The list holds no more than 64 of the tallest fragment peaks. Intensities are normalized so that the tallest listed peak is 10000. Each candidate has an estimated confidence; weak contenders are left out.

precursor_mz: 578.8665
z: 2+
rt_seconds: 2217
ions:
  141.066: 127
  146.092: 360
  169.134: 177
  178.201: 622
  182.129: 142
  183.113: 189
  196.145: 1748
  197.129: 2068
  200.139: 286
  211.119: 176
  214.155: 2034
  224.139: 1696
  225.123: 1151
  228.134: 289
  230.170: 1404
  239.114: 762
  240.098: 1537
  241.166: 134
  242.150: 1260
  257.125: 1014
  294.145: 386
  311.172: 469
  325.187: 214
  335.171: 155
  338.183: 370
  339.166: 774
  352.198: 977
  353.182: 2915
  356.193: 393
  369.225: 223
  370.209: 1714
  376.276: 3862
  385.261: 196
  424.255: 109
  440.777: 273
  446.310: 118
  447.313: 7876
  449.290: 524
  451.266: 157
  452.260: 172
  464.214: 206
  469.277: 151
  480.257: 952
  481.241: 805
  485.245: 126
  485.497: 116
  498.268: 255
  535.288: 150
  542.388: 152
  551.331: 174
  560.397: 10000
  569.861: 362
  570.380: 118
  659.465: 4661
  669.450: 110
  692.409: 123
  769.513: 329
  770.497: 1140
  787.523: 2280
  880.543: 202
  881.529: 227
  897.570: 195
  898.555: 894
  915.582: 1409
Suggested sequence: QLQQVIAK[TMT6plex]
How sure: 99%
Modified residues: a TMT 6/10/11-plex tag on K8
Elemental formula: C49[13C]4H94N13[15N]O14
Error: +0.5 ppm
Explained intensity: 78%
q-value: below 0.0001
Observed mass: 1155.718 Da
Peaks accounted for: 560.397 -> y3; 447.313 -> y2; 659.465 -> y4; 376.276 -> y1; 353.182 -> b3-NH3; 787.523 -> y5; 214.155 -> a2; 370.209 -> b3; 224.139 -> b2-H2O; 915.582 -> y6; 230.170 -> tag ion; 242.150 -> b2; 225.123 -> b2-NH3; 770.497 -> y5-NH3; 257.125 -> internal-QQ; 352.198 -> b3-H2O; 480.257 -> b4-H2O; 898.555 -> y6-NH3; 481.241 -> b4-NH3; 356.193 -> internal-QQV; 569.861 -> precursor-H2O 2+; 228.134 -> internal-QV; 200.139 -> internal-QV-CO; 498.268 -> b4; 542.388 -> y3-H2O; 469.277 -> internal-LQQV; 692.409 -> b6-H2O

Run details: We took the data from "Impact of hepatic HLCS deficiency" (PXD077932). The sample analysed here came from Mus musculus. The sample: run type: fraction series; material: liver; genotype: Hlcs floxed; time: 24 h fasted; tmt mix: eGFP-injected control and iCre-injected Hlcs liver knockout; fraction: 15. Proteins were proteolysed with trypsin. Spectra from Orbitrap Fusion Lumos, fragmentation method HCD.